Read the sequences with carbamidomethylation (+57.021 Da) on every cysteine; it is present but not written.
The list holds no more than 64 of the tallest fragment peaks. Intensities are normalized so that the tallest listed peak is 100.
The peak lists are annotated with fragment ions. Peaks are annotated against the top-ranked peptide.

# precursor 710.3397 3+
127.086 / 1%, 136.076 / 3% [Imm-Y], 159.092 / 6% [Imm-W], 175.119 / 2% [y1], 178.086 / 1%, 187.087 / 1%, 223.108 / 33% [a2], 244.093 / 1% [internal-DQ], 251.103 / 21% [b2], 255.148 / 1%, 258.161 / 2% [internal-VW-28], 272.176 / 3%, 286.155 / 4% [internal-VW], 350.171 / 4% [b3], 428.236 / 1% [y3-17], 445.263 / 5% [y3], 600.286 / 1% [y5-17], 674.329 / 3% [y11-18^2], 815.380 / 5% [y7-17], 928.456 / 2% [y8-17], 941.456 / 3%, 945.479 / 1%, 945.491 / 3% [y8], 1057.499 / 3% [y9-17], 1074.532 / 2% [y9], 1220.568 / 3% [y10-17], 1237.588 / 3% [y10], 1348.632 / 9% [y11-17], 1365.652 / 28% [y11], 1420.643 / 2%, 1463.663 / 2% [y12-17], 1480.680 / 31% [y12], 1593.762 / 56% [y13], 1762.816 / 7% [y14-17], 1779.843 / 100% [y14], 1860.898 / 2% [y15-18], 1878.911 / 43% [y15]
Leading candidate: SYVWLDQYEISQGDNRR (0.99)
PTMs: none | Elemental formula: C93H137N27O31 | Calculated mass: 2127.9974 Da | Cleavages seen: 10 of 16 | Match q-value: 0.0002 | Neutral mass: 2127.997 Da | Order not fixed by the main ion series: S1-Y2, I10-D14, N15-R16

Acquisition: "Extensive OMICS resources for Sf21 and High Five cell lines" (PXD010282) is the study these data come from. Species in the dataset: Spodoptera frugiperda and Trichoplusia ni. Recorded for this sample: strain: High Five; material: cells; extract: tryptic peptides, high pH reversed-phase prefractionated; method: MaxQuant Andromeda peak list, HCD FTMS. For digestion, trypsin was used. Note that fragments of known charge are reported as if singly charged.